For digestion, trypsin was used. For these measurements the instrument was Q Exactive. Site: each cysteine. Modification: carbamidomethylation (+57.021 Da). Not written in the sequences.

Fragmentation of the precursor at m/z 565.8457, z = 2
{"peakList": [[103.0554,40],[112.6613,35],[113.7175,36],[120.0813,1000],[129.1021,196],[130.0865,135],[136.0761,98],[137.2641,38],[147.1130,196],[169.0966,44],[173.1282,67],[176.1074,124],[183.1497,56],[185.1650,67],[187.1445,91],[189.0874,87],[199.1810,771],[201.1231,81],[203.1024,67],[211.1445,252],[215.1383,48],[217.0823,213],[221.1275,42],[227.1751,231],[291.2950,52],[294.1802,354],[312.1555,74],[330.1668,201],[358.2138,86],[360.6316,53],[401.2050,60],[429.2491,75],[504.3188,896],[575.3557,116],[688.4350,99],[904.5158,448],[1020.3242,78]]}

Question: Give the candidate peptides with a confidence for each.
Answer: ILSELAPLFK
Posterior probability: 99%

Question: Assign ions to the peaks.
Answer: 120.0813 imm(F) | 504.3188 y_4 | 199.1810 a_2 | 904.5158 y_8 | 294.1802 y_2 | 211.1445 internal PL | 227.1751 b_2 | 217.0823 internal SE | 330.1668 internal LSE | 129.1021 y_1-H2O | 147.1130 y_1 | 130.0865 y_1-NH3 | 575.3557 y_5 | 688.4350 y_6 | 189.0874 internal SE-CO | 358.2138 internal PLF | 201.1231 internal LS | 429.2491 internal APLF | 312.1555 internal LSE-H2O | 173.1282 internal LS-CO | 401.2050 internal SELA | 183.1497 internal PL-CO | 169.0966 internal AP

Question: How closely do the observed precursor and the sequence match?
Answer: Referenced to the computed m/z of 565.8446, the error is +1.9 ppm.

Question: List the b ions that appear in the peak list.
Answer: b2.